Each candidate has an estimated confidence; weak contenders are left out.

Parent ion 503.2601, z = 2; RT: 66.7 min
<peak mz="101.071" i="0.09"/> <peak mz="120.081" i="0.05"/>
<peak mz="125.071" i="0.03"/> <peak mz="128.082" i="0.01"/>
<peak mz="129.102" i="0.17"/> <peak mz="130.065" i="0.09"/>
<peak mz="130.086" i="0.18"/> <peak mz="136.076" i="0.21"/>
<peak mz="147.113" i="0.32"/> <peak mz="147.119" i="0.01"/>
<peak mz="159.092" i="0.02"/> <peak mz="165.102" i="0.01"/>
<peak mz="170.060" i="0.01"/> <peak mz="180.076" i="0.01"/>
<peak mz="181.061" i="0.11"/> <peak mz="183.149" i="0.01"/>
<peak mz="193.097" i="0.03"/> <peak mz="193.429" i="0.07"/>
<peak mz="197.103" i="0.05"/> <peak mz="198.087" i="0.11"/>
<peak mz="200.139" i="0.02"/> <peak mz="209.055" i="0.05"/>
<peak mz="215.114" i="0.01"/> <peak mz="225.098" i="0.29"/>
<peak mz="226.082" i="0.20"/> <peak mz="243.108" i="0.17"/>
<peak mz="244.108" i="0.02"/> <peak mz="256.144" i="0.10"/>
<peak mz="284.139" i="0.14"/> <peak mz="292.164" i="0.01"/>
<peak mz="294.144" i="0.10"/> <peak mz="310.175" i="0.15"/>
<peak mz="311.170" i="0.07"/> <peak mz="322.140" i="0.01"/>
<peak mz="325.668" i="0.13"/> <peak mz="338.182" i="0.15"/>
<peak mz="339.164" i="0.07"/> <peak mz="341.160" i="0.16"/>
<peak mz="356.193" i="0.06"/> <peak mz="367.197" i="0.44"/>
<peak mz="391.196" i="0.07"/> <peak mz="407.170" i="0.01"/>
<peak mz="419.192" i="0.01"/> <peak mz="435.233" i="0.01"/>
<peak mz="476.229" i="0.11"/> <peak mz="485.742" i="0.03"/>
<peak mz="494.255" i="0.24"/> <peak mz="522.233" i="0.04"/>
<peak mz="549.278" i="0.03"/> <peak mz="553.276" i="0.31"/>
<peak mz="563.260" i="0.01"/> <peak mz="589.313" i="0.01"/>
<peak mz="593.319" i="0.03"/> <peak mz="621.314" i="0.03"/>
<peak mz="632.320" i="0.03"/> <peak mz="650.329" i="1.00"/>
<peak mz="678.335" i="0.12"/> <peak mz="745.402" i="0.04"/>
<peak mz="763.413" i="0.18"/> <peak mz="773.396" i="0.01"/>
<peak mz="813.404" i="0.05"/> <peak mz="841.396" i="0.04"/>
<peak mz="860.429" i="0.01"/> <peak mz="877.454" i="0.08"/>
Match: QNLPWGYK (0.99)
Formula: C48H68N12O12; Precursor error: -2.3 ppm; Explained intensity: 79%; Bonds covered: 7 of 7; Protein: Alpha-2-HS-glycoprotein (AHSG, P02765); Residues: 50-57; Organism: Homo sapiens; Neutral mass: 1004.506 Da; Order not fixed by the main ion series: none
Peak labels: 650.329 = y5 | 367.197 = y3 | 147.113 = y1 | 553.276 = y4 | 225.098 = b2-H2O | 494.255 = p-H2O++ | 136.076 = Imm-Y | 226.082 = b2-NH3 | 130.086 = y1-NH3 | 763.413 = y6 | 243.108 = b2 | 129.102 = y1-H2O | 341.160 = internal PWG | 338.182 = b3-H2O | 310.175 = y2 | 284.139 = internal PW | 325.668 = y5++ | 678.335 = b6-H2O | 256.144 = internal PW-CO | 101.071 = a1 | 877.454 = y7 | 339.164 = b3-NH3 | 356.193 = b3 | 841.396 = b7-H2O | 621.314 = b5-H2O | 159.092 = Imm-W | 244.108 = internal WG | 407.170 = internal WGY | 292.164 = y2-H2O | 435.233 = b4-H2O | 215.114 = a2 | 860.429 = y7-NH3

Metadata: The biological material was derived from Homo sapiens. The sample: extract: depleted plasma, basic reversed-phase peptide fraction; fraction: 2. Tandem mass spectra were obtained by HCD.